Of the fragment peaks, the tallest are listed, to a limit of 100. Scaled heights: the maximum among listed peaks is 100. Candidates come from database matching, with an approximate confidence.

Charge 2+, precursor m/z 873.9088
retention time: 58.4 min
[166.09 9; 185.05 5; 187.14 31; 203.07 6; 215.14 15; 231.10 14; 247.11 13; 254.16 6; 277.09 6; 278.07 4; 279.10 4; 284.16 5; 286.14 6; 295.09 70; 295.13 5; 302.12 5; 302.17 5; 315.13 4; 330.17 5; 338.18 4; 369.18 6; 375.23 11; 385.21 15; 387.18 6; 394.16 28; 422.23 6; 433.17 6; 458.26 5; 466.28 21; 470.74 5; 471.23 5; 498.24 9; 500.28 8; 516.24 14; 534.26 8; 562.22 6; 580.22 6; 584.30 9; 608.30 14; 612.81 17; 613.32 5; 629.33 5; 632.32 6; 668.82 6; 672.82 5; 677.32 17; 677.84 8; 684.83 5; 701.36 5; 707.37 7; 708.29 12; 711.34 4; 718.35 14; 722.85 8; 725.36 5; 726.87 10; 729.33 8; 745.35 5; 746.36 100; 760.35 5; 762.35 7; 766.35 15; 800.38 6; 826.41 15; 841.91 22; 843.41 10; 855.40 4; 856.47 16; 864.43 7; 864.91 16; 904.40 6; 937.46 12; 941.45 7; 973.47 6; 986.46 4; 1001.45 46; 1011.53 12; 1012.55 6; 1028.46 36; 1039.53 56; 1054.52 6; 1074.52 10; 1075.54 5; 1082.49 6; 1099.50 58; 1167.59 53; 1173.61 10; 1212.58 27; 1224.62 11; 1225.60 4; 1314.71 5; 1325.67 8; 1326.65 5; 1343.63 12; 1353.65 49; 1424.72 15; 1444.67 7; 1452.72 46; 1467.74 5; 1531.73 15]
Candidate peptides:
* RPQYSNPPVQGEVM(+15.99)E, very high, 99%
Modified residues: oxidation on M14
Chemical formula: C74H115N21O26S
Precursor error: -0.7 ppm
Matched intensity: 56%
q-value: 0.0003
Precursor neutral mass: 1745.803 Da
Identified fragments:
231.10,y2-CH4SO
247.11,internal VM(+15.99)
254.16,b2
277.09,y2-H2O
286.14,internal GEV
295.09,y2
315.13,internal QGE
330.17,y3-CH4SO
394.16,y3
433.17,internal GEVM(+15.99)
470.74,b8++
562.22,y5-H2O
580.22,y5
584.30,b10++
608.30,internal PPVQGE
612.81,b11++
632.32,b5
668.82,b12-NH3++
677.32,b12++
708.29,y6
718.35,b13-NH3++
726.87,b13++
729.33,b6-NH3
746.36,b6
800.38,b14++
841.91,prec-CH4SO++
843.41,b7
864.91,prec-H2O++
904.40,y8
937.46,y9-CH4SO
1001.45,y9
1011.53,a9
1039.53,b9
1167.59,b10
1224.62,b11
1353.65,b12
1424.72,a13
1452.72,b13

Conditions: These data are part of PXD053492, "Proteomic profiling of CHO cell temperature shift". Species: Cricetulus griseus. Cells were lysed in RIPA buffer with sonication, then digested with trypsin by semi-automated SP3. Peptides were separated by nano C18 reversed-phase LC with a 150 min gradient and analysed by Orbitrap DDA (top 20 HCD) in positive mode. Conditions of this sample: strain: CHO-K1 (monoclonal antibody producing); material: cells; medium: SFM-II; treatment: temperature shift to 31 °C. Digest: trypsin. The peptide ions were fragmented by HCD; the mass spectrometer was Orbitrap Eclipse.